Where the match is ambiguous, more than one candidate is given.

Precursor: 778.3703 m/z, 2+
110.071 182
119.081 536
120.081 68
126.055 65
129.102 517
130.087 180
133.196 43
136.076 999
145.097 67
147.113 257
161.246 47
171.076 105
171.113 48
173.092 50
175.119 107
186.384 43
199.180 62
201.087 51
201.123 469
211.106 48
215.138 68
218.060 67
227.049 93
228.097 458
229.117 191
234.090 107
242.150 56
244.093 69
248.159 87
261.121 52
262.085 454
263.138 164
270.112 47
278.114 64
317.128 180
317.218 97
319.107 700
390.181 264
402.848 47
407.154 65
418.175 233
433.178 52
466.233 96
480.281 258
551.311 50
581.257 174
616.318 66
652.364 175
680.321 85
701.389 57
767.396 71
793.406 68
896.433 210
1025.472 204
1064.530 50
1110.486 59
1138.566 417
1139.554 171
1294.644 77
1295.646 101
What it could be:
1. TC[Carbamidomethyl]GVIEEDTAYGIK [99%]
Modified residues: carbamidomethylation on C2
Calculated mass: 1554.7236 Da
Mass error: +1.6 ppm
Backbone bonds with an ion: 10 of 13
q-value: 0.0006
Neutral mass: 1554.726 Da
Stretches of unproven order: T1-C2, T9-A10, G12-I13
Marked peaks: 147.113 y1, 317.218 y3, 480.281 y4, 652.364 y6, 767.396 y7, 896.433 y8, 1025.472 y9, 1138.566 y10, 1294.644 y12, 262.085 b2, 319.107 b3, 418.175 b4, 129.102 y1-18, 130.087 y1-17, 234.090 a2, 390.181 a4, 145.097 TA-28 internal, 171.113 GI internal, 173.092 TA internal, 218.060 C[Carbamidomethyl]G internal, 317.128 C[Carbamidomethyl]GV internal, 136.076 immonium Y, 1139.554 y10 iso1, 1295.646 y12 iso1

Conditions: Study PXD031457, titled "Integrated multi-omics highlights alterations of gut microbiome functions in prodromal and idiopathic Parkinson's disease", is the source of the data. Recorded for this sample: organism: human gut metagenome; material: feces. The peptides come from proteins digested with trypsin. Run on Q Exactive HF.